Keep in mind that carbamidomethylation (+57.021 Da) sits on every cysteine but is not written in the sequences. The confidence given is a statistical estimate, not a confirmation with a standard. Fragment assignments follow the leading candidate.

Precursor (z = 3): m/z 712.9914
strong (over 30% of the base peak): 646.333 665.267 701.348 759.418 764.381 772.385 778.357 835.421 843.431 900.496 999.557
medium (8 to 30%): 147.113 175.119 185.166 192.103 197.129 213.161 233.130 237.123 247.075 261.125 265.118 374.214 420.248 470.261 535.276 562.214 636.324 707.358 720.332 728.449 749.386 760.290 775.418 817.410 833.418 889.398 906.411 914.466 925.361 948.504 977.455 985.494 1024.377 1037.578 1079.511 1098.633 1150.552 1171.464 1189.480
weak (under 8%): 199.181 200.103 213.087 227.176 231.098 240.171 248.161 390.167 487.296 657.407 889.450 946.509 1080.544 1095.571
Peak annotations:
ion	m/z
y_1	147.113
y_2	248.161
y_4	420.248
y_5	535.276
y_6	636.324
y_7	707.358
y_8	764.381
y_9	835.421
y_10	948.504
y_11	1095.571
b_2	265.118
b_10	1189.480
y_9-H2O	817.410
b_9-H2O	1024.377
b_10-H2O	1171.464
a_2	237.123
internal-AGA	200.103
internal-PYE	390.167
internal-PYEGD	562.214
Interpretation: YTPYEGDESFLAGATDATTK, 99%
Share of listed intensity explained: 33% | Bond coverage: 11 of 19 | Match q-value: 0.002 | Neutral mass: 2135.952 Da | Termini: one end was not made by the enzyme

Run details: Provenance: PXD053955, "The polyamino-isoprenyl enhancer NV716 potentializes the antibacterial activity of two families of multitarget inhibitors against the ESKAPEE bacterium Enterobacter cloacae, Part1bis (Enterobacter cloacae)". The specimen is from Enterobacter cloacae. Sample details: strain: ATCC 23355; material: cell lysate; extract: streptavidin enrichment of click-labelled proteins. Digested with trypsin. The spectra were recorded on Q Exactive Plus. These are deconvoluted peaks, so an ion of higher charge, the precursor included, can appear at its 1+ m/z.